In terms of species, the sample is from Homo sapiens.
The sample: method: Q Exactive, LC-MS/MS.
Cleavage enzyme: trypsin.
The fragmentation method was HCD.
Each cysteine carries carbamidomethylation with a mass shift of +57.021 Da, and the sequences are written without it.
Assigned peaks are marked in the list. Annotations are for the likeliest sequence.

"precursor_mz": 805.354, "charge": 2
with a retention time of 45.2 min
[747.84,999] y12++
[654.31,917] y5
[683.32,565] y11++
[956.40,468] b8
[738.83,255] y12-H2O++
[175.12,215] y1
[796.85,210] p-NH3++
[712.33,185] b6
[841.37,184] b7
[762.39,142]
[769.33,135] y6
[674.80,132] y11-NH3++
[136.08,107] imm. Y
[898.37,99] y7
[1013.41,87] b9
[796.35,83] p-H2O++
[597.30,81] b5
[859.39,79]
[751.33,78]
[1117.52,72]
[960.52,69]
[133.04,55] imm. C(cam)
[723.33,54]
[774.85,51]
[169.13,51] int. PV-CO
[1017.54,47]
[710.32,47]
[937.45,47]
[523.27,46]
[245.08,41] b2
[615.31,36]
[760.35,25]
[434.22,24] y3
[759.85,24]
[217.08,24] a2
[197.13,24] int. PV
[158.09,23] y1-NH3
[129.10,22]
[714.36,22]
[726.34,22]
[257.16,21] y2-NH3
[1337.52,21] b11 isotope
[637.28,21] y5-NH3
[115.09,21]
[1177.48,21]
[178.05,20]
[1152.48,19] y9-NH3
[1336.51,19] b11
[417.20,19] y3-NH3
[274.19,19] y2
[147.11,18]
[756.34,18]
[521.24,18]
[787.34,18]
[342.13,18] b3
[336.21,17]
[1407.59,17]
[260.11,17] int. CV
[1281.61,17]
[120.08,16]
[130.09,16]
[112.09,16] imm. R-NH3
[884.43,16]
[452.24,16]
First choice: DEPVRDEN(deam)GYCVR
Certainty: 99%
PTMs: deamidation on N8
Calculated monoisotopic mass: 1608.6838 Da
Share of listed intensity explained: 82%
Bond coverage: 11 of 12
Species: Homo sapiens
Residues the ladder does not order: V4-R5